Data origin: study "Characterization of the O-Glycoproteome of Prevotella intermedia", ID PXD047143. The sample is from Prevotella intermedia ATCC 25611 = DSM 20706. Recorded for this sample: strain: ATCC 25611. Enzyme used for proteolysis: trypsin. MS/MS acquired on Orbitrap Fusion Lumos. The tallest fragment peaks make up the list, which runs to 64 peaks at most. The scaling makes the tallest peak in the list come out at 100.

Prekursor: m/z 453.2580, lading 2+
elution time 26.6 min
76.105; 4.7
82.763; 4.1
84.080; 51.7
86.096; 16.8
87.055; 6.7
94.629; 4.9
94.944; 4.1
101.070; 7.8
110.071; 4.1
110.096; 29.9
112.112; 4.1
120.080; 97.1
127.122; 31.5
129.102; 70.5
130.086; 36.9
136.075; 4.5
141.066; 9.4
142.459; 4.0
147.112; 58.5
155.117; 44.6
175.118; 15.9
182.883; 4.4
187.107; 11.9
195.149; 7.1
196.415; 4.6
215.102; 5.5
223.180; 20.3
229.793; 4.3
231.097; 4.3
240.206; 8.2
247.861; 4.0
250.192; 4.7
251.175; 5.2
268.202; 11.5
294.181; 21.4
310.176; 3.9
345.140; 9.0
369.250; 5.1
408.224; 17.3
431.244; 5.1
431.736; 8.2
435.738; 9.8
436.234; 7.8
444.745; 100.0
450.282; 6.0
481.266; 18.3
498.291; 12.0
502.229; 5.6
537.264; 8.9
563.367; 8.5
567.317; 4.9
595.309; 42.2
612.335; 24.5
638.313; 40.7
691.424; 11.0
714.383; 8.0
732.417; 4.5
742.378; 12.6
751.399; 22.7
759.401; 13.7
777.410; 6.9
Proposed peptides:
1. (+26)-KLTENFK, probability 90%
Modified residues: an acetaldehyde adduct on the N-terminus
Monoisotopic mass: 904.5018 Da
Intensity explained: 76%
Bonds covered: 6 of 6
Fragment annotation:
imm K-NH3: 84.08
imm L/I: 86.10
imm N: 87.06
imm F: 120.08
a1: 127.12
y1-H2O: 129.10
y1-NH3: 130.09
y1: 147.11
b1: 155.12
internal TE: 231.10
a2: 240.21
b2-H2O: 250.19
b2-NH3: 251.18
b2: 268.20
y2: 294.18
internal TEN: 345.14
b3: 369.25
y3: 408.22
parent-NH3²⁺: 444.75
b4-NH3: 481.27
b4: 498.29
y4: 537.26
b5-NH3: 595.31
b5: 612.34
y5: 638.31
b6-NH3: 742.38
y6: 751.40
b6: 759.40